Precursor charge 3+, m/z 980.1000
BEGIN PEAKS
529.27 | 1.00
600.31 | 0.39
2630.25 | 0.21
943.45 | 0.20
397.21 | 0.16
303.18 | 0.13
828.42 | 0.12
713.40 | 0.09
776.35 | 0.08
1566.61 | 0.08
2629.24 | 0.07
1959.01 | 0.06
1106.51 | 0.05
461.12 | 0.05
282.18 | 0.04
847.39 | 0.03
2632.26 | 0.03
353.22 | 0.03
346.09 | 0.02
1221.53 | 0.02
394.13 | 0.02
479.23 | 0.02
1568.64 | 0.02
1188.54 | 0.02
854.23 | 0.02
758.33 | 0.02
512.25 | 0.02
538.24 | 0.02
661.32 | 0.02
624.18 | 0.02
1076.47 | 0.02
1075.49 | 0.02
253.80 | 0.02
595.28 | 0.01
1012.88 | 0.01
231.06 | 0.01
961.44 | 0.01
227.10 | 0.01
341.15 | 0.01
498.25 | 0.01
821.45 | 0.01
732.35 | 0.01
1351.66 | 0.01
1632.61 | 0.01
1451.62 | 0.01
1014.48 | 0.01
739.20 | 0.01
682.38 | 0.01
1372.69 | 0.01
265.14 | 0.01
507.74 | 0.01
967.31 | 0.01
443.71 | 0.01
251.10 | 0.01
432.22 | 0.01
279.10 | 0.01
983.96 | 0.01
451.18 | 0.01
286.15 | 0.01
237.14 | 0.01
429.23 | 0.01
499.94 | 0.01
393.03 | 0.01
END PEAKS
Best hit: AIPALDTYDANNLDDDDYDDLAPEQR [99%]
Precursor error: -0.2 ppm
Matched intensity: 74%
Backbone bonds with an ion: 13 of 25
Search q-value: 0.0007
Source protein: DNA replication licensing factor MCM2 (NEMVEDRAFT_v1g191344, A7SMI2)
Residues: 7-32
Organism: Nematostella vectensis
Neutral mass: 2937.278 Da
Fragment ions: 227.10 is internal PE; 231.06 is internal DD; 251.10 is internal YD-CO; 265.14 is y4 2+; 279.10 is internal YD; 282.18 is b3; 286.15 is y2-NH3; 303.18 is y2; 346.09 is internal DDD; 353.22 is b4; 394.13 is internal DDY; 397.21 is internal PALD; 432.22 is y3; 451.18 is internal TYDA; 461.12 is internal DDDD; 498.25 is internal PALDT; 512.25 is y4-NH3; 529.27 is y4; 600.31 is y5; 661.32 is internal PALDTY; 682.38 is b7; 713.40 is y6; 828.42 is y7; 943.45 is y8; 1106.51 is y9; 1221.53 is y10; 1566.61 is y13

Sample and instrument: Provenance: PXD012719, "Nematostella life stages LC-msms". The sample originates from Nematostella vectensis. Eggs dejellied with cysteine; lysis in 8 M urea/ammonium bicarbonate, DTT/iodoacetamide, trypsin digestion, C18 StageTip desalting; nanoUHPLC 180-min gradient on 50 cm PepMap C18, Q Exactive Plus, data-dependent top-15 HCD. Proteolytic enzyme: trypsin. Note that fragments of known charge are reported as if singly charged.